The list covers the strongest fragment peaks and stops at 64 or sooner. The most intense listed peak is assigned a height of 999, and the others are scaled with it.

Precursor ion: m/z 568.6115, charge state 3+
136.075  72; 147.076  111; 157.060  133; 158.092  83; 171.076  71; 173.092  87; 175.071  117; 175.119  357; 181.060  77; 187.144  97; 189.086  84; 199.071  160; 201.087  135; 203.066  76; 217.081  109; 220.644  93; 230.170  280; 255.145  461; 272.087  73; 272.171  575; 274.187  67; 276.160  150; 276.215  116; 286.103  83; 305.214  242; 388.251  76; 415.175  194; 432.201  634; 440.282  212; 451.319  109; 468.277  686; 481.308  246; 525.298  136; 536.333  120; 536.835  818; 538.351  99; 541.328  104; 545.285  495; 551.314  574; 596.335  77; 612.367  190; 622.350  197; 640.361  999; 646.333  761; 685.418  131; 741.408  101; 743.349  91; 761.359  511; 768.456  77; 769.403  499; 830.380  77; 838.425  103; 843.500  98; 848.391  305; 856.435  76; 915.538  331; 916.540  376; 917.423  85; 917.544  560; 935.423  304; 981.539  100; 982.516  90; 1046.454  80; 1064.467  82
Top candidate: [TMTpro]-YTAESSDTLC[Carbamidomethyl]PR (firm, 99%)
Modifications: a TMTpro tag on the N-terminus and carbamidomethylation on C10; Formula: C65[13C]7H115N17[15N]2O26S; Matched intensity: 68%; Cleavages seen: 10 of 11; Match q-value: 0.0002; Observed mass: 1702.813 Da
Matched peaks: {"136.075": "immonium Y", "147.076": "internal-SS-CO", "157.060": "internal-SS-H2O", "158.092": "y1-NH3", "173.092": "internal-TA", "175.071": "internal-SS", "175.119": "y1", "189.086": "internal-ES-CO", "199.071": "internal-ES-H2O", "201.087": "internal-AE", "203.066": "internal-SD", "217.081": "internal-ES", "255.145": "y2-NH3", "272.171": "y2", "305.214": "whole tag", "415.175": "y3-NH3", "432.201": "y3", "440.282": "a1", "468.277": "b1", "541.328": "a2", "545.285": "y4", "551.314": "b2-H2O", "612.367": "a3", "622.350": "b3-H2O", "640.361": "b3", "646.333": "y5", "741.408": "a4", "743.349": "y6-H2O", "761.359": "y6", "769.403": "b4", "830.380": "y7-H2O", "838.425": "b5-H2O", "848.391": "y7", "856.435": "b5", "935.423": "y8", "1046.454": "y9-H2O", "1064.467": "y9"}

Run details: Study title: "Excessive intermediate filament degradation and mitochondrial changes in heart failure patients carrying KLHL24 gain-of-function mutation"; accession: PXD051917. Biological source: Homo sapiens. Enzymatic digestion was performed using trypsin. Fragmentation by HCD; spectra measured on Orbitrap Exploris 480.